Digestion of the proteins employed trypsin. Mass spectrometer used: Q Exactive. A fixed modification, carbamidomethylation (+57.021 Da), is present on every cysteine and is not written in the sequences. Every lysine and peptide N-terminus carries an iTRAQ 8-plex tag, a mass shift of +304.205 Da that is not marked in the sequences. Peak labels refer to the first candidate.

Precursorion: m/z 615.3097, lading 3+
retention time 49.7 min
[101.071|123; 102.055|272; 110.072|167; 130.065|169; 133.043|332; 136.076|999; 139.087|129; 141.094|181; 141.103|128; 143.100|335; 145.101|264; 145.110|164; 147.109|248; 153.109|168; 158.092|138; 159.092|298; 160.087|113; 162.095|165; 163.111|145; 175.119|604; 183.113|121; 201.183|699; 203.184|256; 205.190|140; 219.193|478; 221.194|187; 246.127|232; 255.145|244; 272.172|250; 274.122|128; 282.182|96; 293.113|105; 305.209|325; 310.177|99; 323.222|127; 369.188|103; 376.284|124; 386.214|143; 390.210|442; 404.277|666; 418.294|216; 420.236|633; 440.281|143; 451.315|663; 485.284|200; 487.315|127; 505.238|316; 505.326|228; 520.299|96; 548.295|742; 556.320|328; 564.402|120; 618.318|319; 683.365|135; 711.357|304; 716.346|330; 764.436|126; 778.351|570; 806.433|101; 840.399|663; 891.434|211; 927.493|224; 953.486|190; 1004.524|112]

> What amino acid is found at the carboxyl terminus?
Arginine, R.

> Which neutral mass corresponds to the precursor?
That works out to 1842.907 Da: (m/z − 1.00728) × 3.

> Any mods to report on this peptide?
Modifications to report: none.

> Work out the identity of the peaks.
y1 175.119, y3 390.210, y4 505.238, y5 618.318, y6 778.351, y7 891.434, y8 1004.524, b1 420.236, b2 548.295, b3 711.357, b4 840.399, b5 953.486, y1-NH3 158.092, a2 520.299, a3 683.365, imm(Q) 101.071, imm(E) 102.055, imm(C(cam)) 133.043, imm(Y) 136.076

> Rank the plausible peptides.
- DQYELLCLDNTR (very strong, 99%)

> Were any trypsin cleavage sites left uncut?
None were missed.

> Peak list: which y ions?
y1, y3, y4, y5, y6, y7 and y8.

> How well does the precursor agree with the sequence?
Theory gives m/z 615.3102; the error is then -0.9 ppm.

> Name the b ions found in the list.
b1, b2, b3, b4 and b5.